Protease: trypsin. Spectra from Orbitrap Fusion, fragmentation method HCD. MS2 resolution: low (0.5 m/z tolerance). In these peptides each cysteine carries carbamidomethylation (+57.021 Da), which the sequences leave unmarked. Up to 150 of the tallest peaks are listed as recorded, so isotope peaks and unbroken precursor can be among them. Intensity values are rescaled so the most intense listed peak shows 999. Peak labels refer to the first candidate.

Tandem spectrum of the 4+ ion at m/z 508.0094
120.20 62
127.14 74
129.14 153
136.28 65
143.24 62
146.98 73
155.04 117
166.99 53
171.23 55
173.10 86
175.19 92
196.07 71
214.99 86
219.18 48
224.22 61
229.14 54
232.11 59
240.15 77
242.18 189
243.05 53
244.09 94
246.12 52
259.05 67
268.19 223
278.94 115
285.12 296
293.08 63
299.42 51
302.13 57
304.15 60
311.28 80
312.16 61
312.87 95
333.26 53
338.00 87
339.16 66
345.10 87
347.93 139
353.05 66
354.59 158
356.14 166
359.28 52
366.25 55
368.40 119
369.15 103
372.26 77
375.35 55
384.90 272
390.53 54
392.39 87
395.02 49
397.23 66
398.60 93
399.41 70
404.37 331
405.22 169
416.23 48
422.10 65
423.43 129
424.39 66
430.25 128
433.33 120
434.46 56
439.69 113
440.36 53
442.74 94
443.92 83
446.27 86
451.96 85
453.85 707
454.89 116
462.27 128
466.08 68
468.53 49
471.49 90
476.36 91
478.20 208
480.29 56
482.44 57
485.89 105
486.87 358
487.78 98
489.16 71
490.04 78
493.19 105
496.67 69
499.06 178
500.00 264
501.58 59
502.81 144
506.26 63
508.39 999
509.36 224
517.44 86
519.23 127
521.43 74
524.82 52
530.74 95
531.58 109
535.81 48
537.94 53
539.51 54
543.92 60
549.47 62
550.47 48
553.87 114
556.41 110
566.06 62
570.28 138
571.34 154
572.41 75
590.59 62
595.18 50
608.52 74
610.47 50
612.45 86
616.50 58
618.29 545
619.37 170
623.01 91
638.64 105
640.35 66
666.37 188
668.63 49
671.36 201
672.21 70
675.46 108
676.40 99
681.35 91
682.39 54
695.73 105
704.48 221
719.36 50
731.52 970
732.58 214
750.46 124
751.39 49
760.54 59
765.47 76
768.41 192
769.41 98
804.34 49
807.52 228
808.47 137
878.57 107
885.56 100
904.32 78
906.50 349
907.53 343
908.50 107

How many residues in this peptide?
18 amino acid residues.

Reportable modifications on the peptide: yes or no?
Yes. To report: oxidation on M16.

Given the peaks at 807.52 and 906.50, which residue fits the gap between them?
Measured gap 98.98 versus residue mass 99.07: a match to valine (V).

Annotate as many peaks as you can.
423.43: y3, 570.28: y4, 671.36: y5, 768.41: y6, 807.52: b7, 404.37: b7++, 906.50: b8, 453.85: b8++ or b13+++, 120.20: imm F, 672.21: y5 isotope, 769.41: y6 isotope, 808.47: b7 isotope

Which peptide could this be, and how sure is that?
  LHRSELAVPGSNPTFM(+15.99)EK 99%

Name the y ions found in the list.
y3, y4, y5 and y6.

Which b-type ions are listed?
b7 and b8.

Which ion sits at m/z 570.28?
The ion y4 accounts for m/z 570.28: the last 4 residues (FMEK), charge 1+.

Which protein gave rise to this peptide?
CoA ester lyase (mclA, P71503), residues 13 to 30.